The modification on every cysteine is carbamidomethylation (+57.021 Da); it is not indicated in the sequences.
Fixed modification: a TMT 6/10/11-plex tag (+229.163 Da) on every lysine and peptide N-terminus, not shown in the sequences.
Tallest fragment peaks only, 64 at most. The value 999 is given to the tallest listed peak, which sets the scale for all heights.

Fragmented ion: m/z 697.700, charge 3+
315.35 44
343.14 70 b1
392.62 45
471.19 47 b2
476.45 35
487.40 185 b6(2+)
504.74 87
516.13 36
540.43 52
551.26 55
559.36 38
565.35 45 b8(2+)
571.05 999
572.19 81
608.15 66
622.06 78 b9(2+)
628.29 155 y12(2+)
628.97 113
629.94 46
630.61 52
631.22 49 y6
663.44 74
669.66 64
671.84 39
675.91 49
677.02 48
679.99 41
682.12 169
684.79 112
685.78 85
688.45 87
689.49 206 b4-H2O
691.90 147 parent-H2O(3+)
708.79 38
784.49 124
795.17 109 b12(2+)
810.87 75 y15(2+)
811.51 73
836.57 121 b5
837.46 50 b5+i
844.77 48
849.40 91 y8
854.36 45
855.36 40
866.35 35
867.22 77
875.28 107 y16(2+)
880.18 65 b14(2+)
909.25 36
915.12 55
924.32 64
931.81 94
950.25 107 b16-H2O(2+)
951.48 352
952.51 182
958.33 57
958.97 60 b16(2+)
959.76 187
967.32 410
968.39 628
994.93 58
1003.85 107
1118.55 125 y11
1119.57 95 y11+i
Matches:
1) LQHVEDGVLSMQVASAR + a sodium ion in place of a proton (+21.982 Da) (site open): fairly high, 90%
Precursor neutral mass: 2090.078 Da

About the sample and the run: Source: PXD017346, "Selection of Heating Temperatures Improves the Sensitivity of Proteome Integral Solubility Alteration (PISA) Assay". In terms of species, the sample is from Homo sapiens. The sample: material: cell line lysate. Proteins were digested with trypsin. Acquisition: CID on Orbitrap Fusion. Fragment tolerance: 0.5 m/z.